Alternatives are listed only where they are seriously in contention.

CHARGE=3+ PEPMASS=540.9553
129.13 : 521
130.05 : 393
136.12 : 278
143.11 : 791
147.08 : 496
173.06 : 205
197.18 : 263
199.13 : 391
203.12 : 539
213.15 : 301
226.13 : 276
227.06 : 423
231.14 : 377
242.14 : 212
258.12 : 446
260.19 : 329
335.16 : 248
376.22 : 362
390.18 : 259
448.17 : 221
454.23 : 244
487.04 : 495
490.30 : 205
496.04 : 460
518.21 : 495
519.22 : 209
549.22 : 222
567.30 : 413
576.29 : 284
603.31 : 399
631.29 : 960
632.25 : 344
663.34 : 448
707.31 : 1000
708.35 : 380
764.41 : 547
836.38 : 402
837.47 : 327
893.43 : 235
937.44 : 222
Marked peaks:
- y1+ +K, 147.08
- y3+ +TQ, 376.22
- y5+ +SL, 576.29
- y6+ +S, 663.34
- y7+ +T, 764.41
- y8+ +E, 893.43
- y9++ +P, 496.04
- b3++ +KM(ox)E, 203.12
- b4+ +L, 518.21
- b5+ +L, 631.29
- a4+, 490.30
- b2-H2O+ or y2-NH3+, 258.12
- b4+ M+1, 519.22
- b5+ M+1, 632.25
Rank 1: KM(ox)ELLPETSSLTQK
Posterior probability: 0.99
Mass error: +0.0 ppm | Share of listed intensity explained: 39% | Bond coverage: 9 of 13 | Species: Rattus norvegicus | Order taken from the database: K1-E3, S10-L11, T12-Q13

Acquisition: Source organism: Rattus norvegicus. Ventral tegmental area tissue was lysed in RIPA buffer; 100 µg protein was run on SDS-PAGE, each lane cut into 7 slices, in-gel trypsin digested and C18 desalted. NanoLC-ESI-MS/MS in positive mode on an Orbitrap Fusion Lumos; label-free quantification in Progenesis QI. Sample details: strain: Sprague Dawley; material: ventral tegmental area tissue; extract: RIPA lysate, SDS-PAGE in-gel trypsin digest. Measured on Orbitrap Fusion Lumos. Fragment m/z values are accurate only to about 0.5.